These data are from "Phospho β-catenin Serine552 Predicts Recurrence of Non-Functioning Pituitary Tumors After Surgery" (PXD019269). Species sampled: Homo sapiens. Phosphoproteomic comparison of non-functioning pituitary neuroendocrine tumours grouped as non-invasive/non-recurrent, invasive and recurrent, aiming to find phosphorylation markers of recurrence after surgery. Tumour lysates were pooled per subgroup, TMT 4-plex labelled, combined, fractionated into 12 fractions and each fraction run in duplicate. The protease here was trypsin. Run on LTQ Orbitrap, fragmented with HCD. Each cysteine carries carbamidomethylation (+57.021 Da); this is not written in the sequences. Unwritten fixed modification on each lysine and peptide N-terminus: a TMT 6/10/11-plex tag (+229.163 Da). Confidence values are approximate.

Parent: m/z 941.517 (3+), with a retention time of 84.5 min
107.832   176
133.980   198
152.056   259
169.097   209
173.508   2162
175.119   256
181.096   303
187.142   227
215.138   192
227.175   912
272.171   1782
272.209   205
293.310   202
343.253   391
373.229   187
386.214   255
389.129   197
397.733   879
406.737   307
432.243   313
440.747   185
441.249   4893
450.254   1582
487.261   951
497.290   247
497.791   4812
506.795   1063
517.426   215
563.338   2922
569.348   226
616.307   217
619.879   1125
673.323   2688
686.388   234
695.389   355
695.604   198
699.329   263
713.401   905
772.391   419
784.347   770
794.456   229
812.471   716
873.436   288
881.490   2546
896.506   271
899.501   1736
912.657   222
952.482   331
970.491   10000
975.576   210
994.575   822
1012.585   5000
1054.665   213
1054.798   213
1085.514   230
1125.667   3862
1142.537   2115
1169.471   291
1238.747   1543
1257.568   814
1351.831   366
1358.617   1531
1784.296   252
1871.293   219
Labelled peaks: 175.119 [y(1)] | 272.171 [y(2)] | 386.214 [y(3)] | 487.261 [y(4)] | 616.307 [y(5)] | 673.323 [y(6)] | 772.391 [y(7)] | 873.436 [y(8)] | 970.491 [y(9)] | 1085.514 [y(10)] | 1142.537 [y(11)] | 1257.568 [y(12)] | 1358.617 [y(13)] | 343.253 [b(1)] | 569.348 [b(3)] | 713.401 [b(5)] | 812.471 [b(6)] | 899.501 [b(7)] | 1012.585 [b(8)] | 1125.667 [b(9)] | 1238.747 [b(10)] | 1351.831 [b(11)] | 952.482 [y(9)-18] | 695.389 [b(5)-18] | 794.456 [b(6)-18] | 881.490 [b(7)-18] | 994.575 [b(8)-18] | 187.142 [internal-LT-28] | 215.138 [internal-LT] | 227.175 [internal-LI] | 389.129 [internal-TDGD]
Peptide call: LPEGSVSLIILLTDGDPTVGETNPR (0.99)
Modifications: only the fixed ones; Theoretical neutral mass: 2821.5276 Da; Share of listed intensity explained: 62%; Cleavages seen: 22 of 24; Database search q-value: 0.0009; Organism: Homo sapiens